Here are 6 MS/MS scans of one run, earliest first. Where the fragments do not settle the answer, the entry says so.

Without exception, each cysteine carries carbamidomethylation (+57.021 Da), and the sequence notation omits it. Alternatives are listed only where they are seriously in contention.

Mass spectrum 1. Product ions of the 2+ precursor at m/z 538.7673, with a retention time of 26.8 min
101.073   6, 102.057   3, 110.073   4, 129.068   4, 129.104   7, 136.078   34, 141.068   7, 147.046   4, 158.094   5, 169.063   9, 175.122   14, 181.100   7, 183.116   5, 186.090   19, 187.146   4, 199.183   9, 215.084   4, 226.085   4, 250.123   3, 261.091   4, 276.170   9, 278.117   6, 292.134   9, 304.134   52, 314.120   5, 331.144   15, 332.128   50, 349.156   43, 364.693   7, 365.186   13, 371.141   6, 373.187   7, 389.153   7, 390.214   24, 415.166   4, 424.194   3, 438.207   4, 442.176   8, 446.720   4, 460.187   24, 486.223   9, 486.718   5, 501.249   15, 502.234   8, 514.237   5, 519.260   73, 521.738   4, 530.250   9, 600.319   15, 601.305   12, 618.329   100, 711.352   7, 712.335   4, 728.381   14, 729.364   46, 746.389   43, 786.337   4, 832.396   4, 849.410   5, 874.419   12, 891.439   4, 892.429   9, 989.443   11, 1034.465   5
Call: no confident match

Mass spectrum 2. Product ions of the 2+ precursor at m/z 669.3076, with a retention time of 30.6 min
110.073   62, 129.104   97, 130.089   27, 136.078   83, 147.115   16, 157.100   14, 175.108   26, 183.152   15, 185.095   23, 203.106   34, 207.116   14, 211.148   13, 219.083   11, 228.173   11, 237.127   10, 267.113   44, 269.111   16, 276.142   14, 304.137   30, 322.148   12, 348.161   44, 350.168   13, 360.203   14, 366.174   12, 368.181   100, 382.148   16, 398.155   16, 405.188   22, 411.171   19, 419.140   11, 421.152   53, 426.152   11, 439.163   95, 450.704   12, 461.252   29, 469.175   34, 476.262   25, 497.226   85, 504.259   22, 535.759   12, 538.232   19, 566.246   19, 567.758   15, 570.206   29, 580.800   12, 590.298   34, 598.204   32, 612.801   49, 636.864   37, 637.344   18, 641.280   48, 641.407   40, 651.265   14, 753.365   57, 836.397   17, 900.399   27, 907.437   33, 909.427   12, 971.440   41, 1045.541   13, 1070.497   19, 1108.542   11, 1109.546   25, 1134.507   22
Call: TTYAM[+15.9949]YETGQR picked at isotope +1 (confidence 99%)
Intensity explained: 35% | Backbone bonds with an ion: 7 of 10 | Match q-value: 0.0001
Fragment annotation: 368.181 = y6-H2O++, 136.078 = imm. Y, 753.365 = y6, 348.161 = b3-H2O, 971.440 = y8, 590.298 = y5, 203.106 = b2, 907.437 = y8-CH4SO, 461.252 = y4, 900.399 = y7, 175.108 = a2, 185.095 = b2-H2O, 1134.507 = y9, 836.397 = y7-CH4SO, 382.148 = internal YAM[+15.9949], 567.758 = y9++, 360.203 = y3, 366.174 = b3, 535.759 = y9-CH4SO++, 450.704 = y7++

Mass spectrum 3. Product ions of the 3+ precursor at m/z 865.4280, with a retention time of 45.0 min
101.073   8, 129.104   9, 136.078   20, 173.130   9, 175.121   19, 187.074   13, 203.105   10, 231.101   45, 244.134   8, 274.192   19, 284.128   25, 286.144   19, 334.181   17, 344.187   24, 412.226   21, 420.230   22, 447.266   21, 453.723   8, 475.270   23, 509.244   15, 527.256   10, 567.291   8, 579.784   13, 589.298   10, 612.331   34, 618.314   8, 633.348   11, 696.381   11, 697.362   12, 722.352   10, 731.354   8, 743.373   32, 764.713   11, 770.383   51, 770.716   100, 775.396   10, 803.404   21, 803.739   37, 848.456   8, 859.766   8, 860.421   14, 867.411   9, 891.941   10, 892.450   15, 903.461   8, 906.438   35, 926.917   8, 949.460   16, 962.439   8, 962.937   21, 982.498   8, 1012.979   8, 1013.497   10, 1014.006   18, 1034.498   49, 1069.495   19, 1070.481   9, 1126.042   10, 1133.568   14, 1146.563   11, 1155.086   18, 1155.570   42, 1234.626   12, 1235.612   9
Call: ADVPADKN[+0.9840]GIYSQTVQYMHSNVR (confidence 95%)
Intensity explained: 61% | Backbone bonds with an ion: 14 of 22 | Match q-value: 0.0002
Fragment annotation: 770.716 = y20+++ M+1, 770.383 = y20+++, 1034.498 = y8, 803.739 = y21+++ M+1, 906.438 = y7, 612.331 = y5, 743.373 = y6, 284.128 = internal PAD, 475.270 = y4, 412.226 = internal PADK, 803.404 = y21+++, 136.078 = imm. Y, 175.121 = y1, 274.192 = y2, 286.144 = b3, 334.181 = internal GIY, 949.460 = y16++, 509.244 = y8-NH3++, 892.450 = y15++ M+1, 1133.568 = y9, 187.074 = b2, 697.362 = b7, 1234.626 = y10, 1146.563 = y20-NH3++, 722.352 = b14-H2O++, 527.256 = internal PADKN[+0.9840], 891.941 = y15++, 567.291 = y9++, 101.073 = imm. Q, 731.354 = b14++, 453.723 = y7++, 982.498 = b10

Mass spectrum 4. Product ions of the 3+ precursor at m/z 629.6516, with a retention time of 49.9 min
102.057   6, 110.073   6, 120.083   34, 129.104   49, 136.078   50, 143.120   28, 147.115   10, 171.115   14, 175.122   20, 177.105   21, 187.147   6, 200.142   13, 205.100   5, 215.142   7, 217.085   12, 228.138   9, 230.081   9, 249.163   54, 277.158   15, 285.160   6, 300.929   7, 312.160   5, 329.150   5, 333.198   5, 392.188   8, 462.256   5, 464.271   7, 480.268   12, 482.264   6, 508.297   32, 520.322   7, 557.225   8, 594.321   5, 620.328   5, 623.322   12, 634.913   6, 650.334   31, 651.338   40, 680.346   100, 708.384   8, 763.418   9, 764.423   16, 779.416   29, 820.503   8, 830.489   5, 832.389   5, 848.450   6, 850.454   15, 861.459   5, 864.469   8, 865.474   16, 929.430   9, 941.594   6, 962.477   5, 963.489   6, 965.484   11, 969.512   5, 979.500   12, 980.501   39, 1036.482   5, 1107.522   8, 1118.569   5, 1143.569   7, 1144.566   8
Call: GFKFPTNEDAVGDSFVR picked at isotope +1 (confidence 99%)
Intensity explained: 36% | Backbone bonds with an ion: 10 of 16 | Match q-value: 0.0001
Fragment annotation: 680.346 = y6, 120.083 = imm. F, 508.297 = y4, 779.416 = y7, 177.105 = a2, 175.122 = y1, 850.454 = y8, 480.268 = b4, 623.322 = y5, 965.484 = y9, 228.138 = internal AVG, 557.225 = internal PTNED, 1107.522 = b10, 102.057 = imm. E, 205.100 = b2, 462.256 = b4-H2O, 1036.482 = b9, 333.198 = b3

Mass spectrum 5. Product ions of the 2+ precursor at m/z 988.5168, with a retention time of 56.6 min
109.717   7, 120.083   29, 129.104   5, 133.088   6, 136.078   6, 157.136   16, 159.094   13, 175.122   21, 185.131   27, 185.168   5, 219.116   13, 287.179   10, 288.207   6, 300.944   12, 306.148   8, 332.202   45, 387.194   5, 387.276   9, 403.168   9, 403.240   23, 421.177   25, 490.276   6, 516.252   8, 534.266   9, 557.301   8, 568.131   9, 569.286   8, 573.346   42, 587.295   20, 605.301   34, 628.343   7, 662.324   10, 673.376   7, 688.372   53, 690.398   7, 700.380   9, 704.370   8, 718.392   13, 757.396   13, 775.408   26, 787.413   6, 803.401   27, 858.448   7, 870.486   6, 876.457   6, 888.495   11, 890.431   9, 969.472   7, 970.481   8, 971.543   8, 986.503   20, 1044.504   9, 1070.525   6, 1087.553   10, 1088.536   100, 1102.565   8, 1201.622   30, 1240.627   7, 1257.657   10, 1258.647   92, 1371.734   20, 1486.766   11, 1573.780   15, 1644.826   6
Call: AIFASDLGLTPSN[+0.9840]DGEVIR (confidence 99%)
Intensity explained: 77% | Backbone bonds with an ion: 15 of 18 | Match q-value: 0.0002
Fragment annotation: 1088.536 = y10, 1258.647 = y12, 688.372 = y6, 332.202 = b3, 573.346 = y5, 605.301 = b6, 1201.622 = y11, 120.083 = imm. F, 803.401 = y7, 185.131 = b2, 775.408 = b8, 421.177 = internal FASD, 403.240 = b4, 175.122 = y1, 1371.734 = y13, 587.295 = b6-H2O, 157.136 = a2, 1573.780 = y15, 718.392 = b7, 219.116 = internal FA, 757.396 = b8-H2O, 888.495 = b9, 1486.766 = y14, 387.276 = y3, 890.431 = y8, 700.380 = b7-H2O, 970.481 = y9-H2O M+1, 306.148 = internal FAS, 969.472 = y9-H2O, 1240.627 = y12-H2O, 490.276 = b5, 1070.525 = y10-H2O, 1644.826 = y16, 288.207 = y2, 870.486 = b9-H2O, 387.194 = internal ASDL

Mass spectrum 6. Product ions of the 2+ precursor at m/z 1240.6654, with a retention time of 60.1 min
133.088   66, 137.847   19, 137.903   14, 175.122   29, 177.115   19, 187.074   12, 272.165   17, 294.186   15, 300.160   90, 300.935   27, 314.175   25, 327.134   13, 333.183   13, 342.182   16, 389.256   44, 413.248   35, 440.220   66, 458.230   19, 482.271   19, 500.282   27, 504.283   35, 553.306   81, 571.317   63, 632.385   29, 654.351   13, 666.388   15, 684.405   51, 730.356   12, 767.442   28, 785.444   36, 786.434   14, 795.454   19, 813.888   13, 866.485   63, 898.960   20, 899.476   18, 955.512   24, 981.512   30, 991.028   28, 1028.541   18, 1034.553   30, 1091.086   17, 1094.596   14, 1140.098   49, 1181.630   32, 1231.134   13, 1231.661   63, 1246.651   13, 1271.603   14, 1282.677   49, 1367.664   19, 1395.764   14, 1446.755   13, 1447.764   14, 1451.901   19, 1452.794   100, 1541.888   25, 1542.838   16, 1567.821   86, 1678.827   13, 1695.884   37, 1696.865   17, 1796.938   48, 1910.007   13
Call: DALLSALTQN[+0.9840]GITSIDAYKDTLR (confidence 99%)
Intensity explained: 70% | Backbone bonds with an ion: 20 of 22 | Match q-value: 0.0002
Fragment annotation: 1452.794 = y13, 300.160 = b3, 1567.821 = y14, 553.306 = b6-H2O, 571.317 = b6, 866.485 = y7, 1231.661 = p-H2O++, 684.405 = b7, 1282.677 = y11, 1796.938 = y16, 389.256 = y3, 1695.884 = y15, 785.444 = b8, 413.248 = b4, 504.283 = y4, 1181.630 = y10, 1034.553 = y19++, 981.512 = y8, 632.385 = y5, 175.122 = y1, 767.442 = b8-H2O, 991.028 = y18++, 500.282 = b5, 955.512 = y17++, 898.960 = y16++, 458.230 = internal LTQN[+0.9840], 482.271 = b5-H2O, 795.454 = y6, 1028.541 = b10, 272.165 = a3, 1091.086 = y20++, 666.388 = b7-H2O, 1395.764 = y12, 1094.596 = y9, 1678.827 = y15-NH3, 1910.007 = y17, 187.074 = b2

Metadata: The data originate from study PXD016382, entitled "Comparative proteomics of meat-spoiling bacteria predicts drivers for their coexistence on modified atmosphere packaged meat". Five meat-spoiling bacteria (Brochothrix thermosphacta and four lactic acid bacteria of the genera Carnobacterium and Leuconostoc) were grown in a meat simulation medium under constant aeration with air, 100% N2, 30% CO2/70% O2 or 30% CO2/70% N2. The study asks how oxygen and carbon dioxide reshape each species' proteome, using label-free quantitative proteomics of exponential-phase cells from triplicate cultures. Sample conditions: material: bacterial cells; medium: meat simulation medium; time: exponential growth phase. Peptides were generated by digestion with trypsin. The measurements used Q Exactive HF-X as the mass spectrometer and HCD for fragmentation.